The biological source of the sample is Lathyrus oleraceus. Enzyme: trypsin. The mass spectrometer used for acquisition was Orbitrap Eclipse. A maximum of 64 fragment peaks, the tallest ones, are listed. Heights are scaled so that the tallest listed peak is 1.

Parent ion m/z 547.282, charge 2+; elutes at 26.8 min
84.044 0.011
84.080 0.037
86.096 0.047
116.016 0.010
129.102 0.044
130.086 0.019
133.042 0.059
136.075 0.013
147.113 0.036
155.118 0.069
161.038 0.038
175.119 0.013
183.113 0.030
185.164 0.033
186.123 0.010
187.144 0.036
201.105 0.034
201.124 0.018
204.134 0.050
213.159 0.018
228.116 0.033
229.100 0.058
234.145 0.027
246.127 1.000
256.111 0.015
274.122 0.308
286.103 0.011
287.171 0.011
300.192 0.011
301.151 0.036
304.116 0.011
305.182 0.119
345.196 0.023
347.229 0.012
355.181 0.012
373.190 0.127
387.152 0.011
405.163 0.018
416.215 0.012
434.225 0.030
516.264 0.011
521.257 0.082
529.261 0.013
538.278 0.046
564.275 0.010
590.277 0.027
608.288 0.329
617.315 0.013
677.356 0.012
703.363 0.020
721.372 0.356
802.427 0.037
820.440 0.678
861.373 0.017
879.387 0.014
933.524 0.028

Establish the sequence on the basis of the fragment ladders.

Charge 2+ and m/z 547.282 put the neutral mass of the precursor at 1092.549 Da.

With water plus a proton (19.018) as the starting point, the y ladder from the C-terminus reads:
y1 147.113: +128.095 = K
y2 204.134: +57.021 = G
y3 305.182: +101.048 = T
y4 434.225: +129.043 = E
y5 521.257: +87.032 = S
y6 608.288: +87.031 = S
y7 721.372: +113.084 = L/I
y8 820.440: +99.068 = V
y9 933.524: +113.084 = L/I
Taking the last y ion from MH+ leaves 160.03 = C(+57.02)

Starting from a proton (1.007), the b series reads from the N-terminus:
b2 274.122: +273.115 = a gap that could be C(+57.02) + L/I, or S + W
b3 373.190: +99.068 = V

Spectrum assigned to C(cam)IVISSETGK (calc. 1092.549 Da). Telling L from I takes more than these masses.

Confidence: very high
Assigned peaks: y1 +K = 147.113 | y2 +G = 204.134 | y3 +T = 305.182 | y4 +E = 434.225 | y5 +S = 521.257 | y6 +S = 608.288 | y7 +I = 721.372 | y8 +V = 820.440 | y9 +I = 933.524 | b2 +C(cam)I = 274.122 | b3 +V = 373.190 | y1-H2O = 129.102 | y1-NH3 = 130.086 | y2-H2O = 186.123 | y3-H2O = 287.171 | y4-H2O = 416.215 | y6-H2O = 590.277 | y7-H2O = 703.363 | y8-H2O = 802.427 | b2-H2O = 256.111 | b3-H2O = 355.181 | a1 = 133.042 | a2 = 246.127 | a3 = 345.196 | p-H2O²⁺ = 538.278 | IS-H2O internal = 183.113 | IV-CO internal = 185.164 | IS internal = 201.124 | IV internal = 213.159 | SSE-H2O internal = 286.103 | VIS internal = 300.192 | SSE internal = 304.116 | SSET internal = 405.163 | Imm-E-H2O = 84.044 | Imm-K-NH3 = 84.080 | Imm-L/I = 86.096